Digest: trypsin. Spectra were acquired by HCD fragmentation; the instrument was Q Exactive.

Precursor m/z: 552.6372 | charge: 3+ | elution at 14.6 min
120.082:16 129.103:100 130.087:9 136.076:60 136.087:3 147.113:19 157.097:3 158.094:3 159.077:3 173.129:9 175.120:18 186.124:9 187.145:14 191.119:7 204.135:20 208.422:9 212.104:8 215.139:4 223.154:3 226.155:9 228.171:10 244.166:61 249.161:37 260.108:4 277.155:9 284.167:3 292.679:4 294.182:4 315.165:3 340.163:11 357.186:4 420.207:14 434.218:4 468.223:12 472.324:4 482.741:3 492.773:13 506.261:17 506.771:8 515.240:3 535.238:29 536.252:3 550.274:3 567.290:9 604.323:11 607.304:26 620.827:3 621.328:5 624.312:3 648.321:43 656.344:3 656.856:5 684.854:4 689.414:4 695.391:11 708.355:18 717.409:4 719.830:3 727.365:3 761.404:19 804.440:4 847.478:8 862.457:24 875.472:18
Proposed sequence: VKPNQQVTIIDSEGK
ID confidence: firm
Modifications: none
Molecular formula: C71H122N20O25
Backbone bonds with an ion: 10 of 14
Observed mass: 1654.890 Da
Ion assignments:
120.082 16 none
129.103 100 y1-18
130.087 9 y1-17
136.076 60 none
136.087 3 none
147.113 19 y1
157.097 3 none
158.094 3 none
159.077 3 none
173.129 9 none
175.120 18 none
186.124 9 y2-18
187.145 14 none
191.119 7 none
204.135 20 y2
208.422 9 none
212.104 8 none
215.139 4 none
223.154 3 none
226.155 9 none
228.171 10 b2
244.166 61 none
249.161 37 none
260.108 4 none
277.155 9 none
284.167 3 b5^2+
292.679 4 none
294.182 4 none
315.165 3 y3-18
340.163 11 int. PNQ
357.186 4 none
420.207 14 y4
434.218 4 none
468.223 12 int. PNQQ
472.324 4 none
482.741 3 none
492.773 13 none
506.261 17 none
506.771 8 none
515.240 3 none
535.238 29 y5
536.252 3 none
550.274 3 none
567.290 9 int. PNQQV
604.323 11 none
607.304 26 none
620.827 3 none
621.328 5 none
624.312 3 none
648.321 43 y6
656.344 3 none
656.856 5 none
684.854 4 none
689.414 4 none
695.391 11 b6
708.355 18 none
717.409 4 none
719.830 3 none
727.365 3 none
761.404 19 y7
804.440 4 none
847.478 8 none
862.457 24 y8
875.472 18 none
Further peaks fit a co-eluting peptide: YRNIGISAHIDAGKTTTTER, charge 4, m/z 551.79; its peaks: y1 175.12, b3 434.22, y4 506.26, b5 604.32, y5 607.30, y6 708.36, b6 717.41, b7 804.44, b8 875.47